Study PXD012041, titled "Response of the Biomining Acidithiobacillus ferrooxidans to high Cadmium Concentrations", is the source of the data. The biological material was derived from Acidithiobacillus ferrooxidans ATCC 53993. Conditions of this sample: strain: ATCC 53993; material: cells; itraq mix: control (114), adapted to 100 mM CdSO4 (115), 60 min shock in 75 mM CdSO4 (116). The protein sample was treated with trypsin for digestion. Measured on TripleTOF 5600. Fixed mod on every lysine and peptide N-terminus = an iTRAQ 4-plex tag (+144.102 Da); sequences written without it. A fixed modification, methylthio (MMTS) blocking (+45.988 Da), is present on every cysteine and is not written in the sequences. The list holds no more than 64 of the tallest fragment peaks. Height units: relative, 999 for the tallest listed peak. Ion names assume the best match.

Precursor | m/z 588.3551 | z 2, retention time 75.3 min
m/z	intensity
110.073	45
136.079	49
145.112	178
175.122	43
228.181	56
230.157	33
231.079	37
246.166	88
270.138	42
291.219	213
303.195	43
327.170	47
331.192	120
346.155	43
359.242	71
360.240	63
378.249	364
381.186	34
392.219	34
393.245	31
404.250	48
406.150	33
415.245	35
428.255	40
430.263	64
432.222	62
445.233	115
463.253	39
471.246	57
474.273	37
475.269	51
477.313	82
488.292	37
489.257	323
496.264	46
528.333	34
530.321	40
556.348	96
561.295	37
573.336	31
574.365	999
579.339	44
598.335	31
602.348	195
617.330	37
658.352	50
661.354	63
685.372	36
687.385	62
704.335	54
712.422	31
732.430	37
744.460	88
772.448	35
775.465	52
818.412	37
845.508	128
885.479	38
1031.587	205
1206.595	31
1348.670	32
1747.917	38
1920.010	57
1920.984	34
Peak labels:
y1 +K: 291.22
y2 +S: 378.25
y3 +V: 477.31
y4 +P: 574.37
y6 +GI: 744.46
y7 +T: 845.51
b1 +W: 331.19
b3 +TG: 489.26
b4 +I: 602.35
b7 +PVS: 885.48
y2-H2O: 360.24
y4-H2O: 556.35
b3-H2O: 471.25
a1: 303.20
precursor-H2O++: 579.34
Best match: WTGIPVSK (99%)
Mods: only the fixed ones; Molecular formula: C50[13C]6H90N12[15N]2O13; Error: +0.2 ppm; Cleavages seen: 7 of 7; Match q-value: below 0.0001; Protein: Chaperone protein ClpB (clpB, A0A2W1KKW6); Location: 548-555; Stretches of unproven order: none